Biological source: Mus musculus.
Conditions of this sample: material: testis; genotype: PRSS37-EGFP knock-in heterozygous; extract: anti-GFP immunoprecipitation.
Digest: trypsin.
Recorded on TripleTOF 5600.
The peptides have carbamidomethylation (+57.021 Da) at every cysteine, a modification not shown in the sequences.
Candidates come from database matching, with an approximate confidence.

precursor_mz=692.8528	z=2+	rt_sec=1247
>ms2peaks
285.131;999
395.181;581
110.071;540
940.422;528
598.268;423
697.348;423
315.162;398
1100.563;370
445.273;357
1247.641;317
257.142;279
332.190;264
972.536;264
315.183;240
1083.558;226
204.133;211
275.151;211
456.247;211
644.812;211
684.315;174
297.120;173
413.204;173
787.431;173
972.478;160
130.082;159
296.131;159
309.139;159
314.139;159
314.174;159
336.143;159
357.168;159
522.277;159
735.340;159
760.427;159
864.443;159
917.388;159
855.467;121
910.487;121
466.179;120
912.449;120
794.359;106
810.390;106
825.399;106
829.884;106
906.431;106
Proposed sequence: HFQGQVNELQGK - 99%
Molecular formula: C60H93N19O19; Theoretical neutral mass: 1383.6895 Da; Precursor error: +1.1 ppm; Explained intensity: 55%; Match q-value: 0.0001; From protein: Centrosomal protein of 162 kDa (Cep162, Q6ZQ06); Precursor neutral mass: 1383.691 Da; Residues the ladder does not order: Q3-Q5, N7-E8, G11-K12
Fragment assignments: [(110.071, "imm H"), (204.133, "y2+"), (257.142, "a2+"), (285.131, "b2+"), (315.162, "y3-NH3+"), (332.190, "y3+"), (395.181, "b3-H2O+"), (445.273, "y4+"), (598.268, "b5+"), (697.348, "b6+"), (787.431, "y7+"), (794.359, "b7-NH3+"), (940.422, "b8+"), (1100.563, "y10+"), (1247.641, "y11+")]